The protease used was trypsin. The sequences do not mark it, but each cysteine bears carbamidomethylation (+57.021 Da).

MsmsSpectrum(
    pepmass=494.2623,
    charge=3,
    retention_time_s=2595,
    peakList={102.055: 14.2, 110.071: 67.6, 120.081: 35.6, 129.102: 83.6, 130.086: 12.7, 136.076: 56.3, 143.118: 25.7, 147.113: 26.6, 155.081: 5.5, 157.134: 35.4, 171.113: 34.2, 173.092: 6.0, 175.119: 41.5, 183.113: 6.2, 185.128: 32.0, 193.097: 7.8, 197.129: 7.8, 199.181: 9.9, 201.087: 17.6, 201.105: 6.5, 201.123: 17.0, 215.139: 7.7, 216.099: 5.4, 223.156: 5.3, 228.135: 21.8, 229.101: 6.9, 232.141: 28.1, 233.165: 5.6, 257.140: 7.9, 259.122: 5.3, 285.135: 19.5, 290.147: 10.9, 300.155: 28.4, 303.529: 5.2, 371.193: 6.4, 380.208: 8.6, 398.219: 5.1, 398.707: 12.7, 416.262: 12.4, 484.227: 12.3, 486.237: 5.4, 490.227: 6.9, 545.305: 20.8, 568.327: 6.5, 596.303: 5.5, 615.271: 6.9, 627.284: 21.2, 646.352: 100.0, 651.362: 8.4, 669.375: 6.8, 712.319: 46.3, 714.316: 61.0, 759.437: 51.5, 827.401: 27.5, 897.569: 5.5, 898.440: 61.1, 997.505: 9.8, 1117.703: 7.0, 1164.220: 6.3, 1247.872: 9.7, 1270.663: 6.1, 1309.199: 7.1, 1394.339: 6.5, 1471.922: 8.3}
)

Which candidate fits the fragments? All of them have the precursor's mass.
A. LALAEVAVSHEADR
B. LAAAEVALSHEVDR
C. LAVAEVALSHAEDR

C, LAVAEVALSHAEDR. Matched b and y ions: 6 for A, 3 for B and 9 for C.

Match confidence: 99%
Annotation: {"immonium E": 102.055, "immonium H": 110.071, "a(2)": 157.134, "y(1)": 175.119, "b(2)": 185.128, "y(2)": 290.147, "VAE internal": 300.155, "AVAE internal": 371.193, "y(4)": 490.227, "y(5)": 627.284, "y(6)": 714.316, "y(7)": 827.401, "y(8)": 898.440, "y(9)": 997.505}
Probable second peptide in the scan: HFLIGTVPMHDGR (3+, m/z 493.92): y(2) 232.141, b(2) 285.135, b(3) 398.219, y(4) 484.227, b(5) 568.327, y(5) 615.271, b(6) 669.375, y(6) 712.319